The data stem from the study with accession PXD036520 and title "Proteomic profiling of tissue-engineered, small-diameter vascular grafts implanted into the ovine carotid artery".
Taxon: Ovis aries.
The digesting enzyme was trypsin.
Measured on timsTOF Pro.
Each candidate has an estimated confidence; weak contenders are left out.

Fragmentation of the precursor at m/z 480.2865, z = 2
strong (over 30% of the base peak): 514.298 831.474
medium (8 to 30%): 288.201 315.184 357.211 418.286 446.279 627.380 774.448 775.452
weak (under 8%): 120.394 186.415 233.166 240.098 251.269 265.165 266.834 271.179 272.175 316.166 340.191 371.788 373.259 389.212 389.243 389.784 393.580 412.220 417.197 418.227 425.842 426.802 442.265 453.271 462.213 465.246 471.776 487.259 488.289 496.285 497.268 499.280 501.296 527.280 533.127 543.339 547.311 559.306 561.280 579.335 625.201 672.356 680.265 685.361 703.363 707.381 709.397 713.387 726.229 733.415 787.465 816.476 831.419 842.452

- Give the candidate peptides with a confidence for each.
  1. KGFIPEIR | secure

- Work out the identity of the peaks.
    288.201 y2+
  514.298 y4+
  627.380 y5+
  774.448 y6+
  831.474 y7+
  446.279 b4+
  543.339 b5+
  271.179 y2-NH3+
  496.285 y4-H2O+
  497.268 y4-NH3+
  315.184 b3-H2O+
  316.166 b3-NH3+
  471.776 precursor-NH3++
  453.271 internal IPEI

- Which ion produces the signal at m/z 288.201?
  Ion y2+ is the peak at m/z 288.201: the last 2 residues (IR), charge 1+.

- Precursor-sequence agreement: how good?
  Theoretical m/z = 480.2873, thus error = -1.6 ppm.

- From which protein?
  Uncharacterized protein (A0AC11BW06), residues 296 to 303 (not unique: other genes encoding it, 10).